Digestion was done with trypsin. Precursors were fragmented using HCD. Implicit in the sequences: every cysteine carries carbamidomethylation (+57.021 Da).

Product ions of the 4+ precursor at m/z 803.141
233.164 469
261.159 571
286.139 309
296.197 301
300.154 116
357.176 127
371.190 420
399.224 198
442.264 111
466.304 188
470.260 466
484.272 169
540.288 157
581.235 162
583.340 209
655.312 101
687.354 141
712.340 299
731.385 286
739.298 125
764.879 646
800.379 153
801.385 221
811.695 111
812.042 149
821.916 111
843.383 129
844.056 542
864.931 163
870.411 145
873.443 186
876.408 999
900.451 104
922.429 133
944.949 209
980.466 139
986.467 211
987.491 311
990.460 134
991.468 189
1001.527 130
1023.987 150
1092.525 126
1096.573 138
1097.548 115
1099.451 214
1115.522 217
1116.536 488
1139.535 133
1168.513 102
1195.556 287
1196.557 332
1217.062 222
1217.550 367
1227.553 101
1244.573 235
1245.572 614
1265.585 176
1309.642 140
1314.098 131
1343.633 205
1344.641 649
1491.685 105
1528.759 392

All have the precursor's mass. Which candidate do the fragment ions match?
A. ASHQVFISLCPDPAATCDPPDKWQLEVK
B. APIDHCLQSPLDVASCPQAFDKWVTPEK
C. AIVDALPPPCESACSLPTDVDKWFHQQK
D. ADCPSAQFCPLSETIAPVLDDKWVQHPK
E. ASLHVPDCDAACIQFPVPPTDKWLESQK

(C)

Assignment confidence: firm
Interpreted peaks: 286.139 internal VDA | 300.154 internal DAL | 399.224 b(4)+ | 442.264 a(5)+ | 470.260 b(5)+ | 540.288 y(4)+ | 581.235 internal PPPCE | 583.340 b(6)+ | 687.354 y(5)+ | 764.879 y(12)++ | 811.695 y(20)+++ | 844.056 y(21)+++ | 864.931 y(14)++ | 873.443 y(6)+ | 876.408 y(22)+++ | 944.949 y(15)++ | 980.466 y(16)++ | 1001.527 y(7)+ | 1023.987 y(17)++ | 1168.513 y(19)++ | 1217.062 y(20)++ | 1265.585 y(21)++ | 1314.098 y(22)++ | 1528.759 y(12)+